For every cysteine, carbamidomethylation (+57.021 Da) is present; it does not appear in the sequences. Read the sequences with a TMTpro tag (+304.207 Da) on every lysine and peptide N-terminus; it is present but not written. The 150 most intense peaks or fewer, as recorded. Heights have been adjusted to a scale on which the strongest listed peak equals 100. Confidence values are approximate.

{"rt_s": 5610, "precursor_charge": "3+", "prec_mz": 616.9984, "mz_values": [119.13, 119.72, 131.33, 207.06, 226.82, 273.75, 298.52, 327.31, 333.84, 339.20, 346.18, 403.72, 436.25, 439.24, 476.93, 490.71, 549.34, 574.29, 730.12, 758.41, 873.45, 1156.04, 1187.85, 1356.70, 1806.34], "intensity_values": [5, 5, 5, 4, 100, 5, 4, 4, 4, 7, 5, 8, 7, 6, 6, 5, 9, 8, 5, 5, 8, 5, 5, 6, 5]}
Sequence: MLQEAVDALLDNGR
Confidence: 0.90
PTMs: only the fixed ones | Molecular formula: C72[13C]7H134N20[15N]2O26S | Mass error: -0.1 ppm | Intensity explained: 18% | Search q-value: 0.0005 | From protein: DNA-directed RNA polymerase subunit beta' (rpoC, Q6MJ10) | Location: 298-311 | Species: Bdellovibrio bacteriovorus
Fragment annotation:
- 549.34: b2
- 873.45: y8
- 574.29: y5
- 436.25: b1
- 346.18: y3
- 758.41: y7

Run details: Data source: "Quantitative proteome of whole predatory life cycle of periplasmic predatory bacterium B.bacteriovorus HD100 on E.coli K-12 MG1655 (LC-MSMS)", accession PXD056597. The sample comes from Bdellovibrio bacteriovorus HD100. Conditions of this sample: strain: HD100 and K-12 MG1655; material: cell pellet; genotype: wild type; medium: Ca/HEPES buffer. The protein sample was treated with trypsin for digestion. Spectrometer: Orbitrap Fusion Lumos.